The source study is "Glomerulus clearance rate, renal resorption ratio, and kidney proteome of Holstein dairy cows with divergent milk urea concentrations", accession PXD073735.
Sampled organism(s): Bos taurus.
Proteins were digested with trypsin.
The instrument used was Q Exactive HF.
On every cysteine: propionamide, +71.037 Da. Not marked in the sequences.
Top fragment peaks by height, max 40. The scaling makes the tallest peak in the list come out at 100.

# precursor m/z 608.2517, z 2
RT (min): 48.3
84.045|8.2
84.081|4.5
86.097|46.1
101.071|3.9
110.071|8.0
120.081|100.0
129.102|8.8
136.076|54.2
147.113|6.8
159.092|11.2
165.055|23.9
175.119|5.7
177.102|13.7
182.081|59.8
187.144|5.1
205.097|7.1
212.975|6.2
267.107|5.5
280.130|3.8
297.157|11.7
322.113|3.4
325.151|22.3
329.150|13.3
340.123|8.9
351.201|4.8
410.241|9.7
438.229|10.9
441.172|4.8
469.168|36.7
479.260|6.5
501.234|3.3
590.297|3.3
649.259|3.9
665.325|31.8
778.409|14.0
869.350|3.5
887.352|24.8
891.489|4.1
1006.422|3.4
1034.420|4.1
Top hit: DSHEPTYGFY, highly likely, 90%
PTMs: none | Theoretical neutral mass: 1214.4880 Da | Error: +0.7 ppm | Intensity explained: 59% | Bonds covered: 4 of 9 | From protein: Large ribosomal subunit protein mL38 (MRPL38, Q3ZBF3)
Fragment annotation: 84.045 Imm-E-H2O, 110.071 Imm-H, 120.081 Imm-F, 136.076 Imm-Y, 177.102 GF-CO internal, 182.081 y1, 205.097 GF internal, 267.107 HE internal, 322.113 b3-H2O, 329.150 y2, 340.123 b3, 441.172 a4, 469.168 b4, 649.259 b6-H2O, 869.350 b8-H2O, 887.352 b8, 1006.422 a9, 1034.420 b9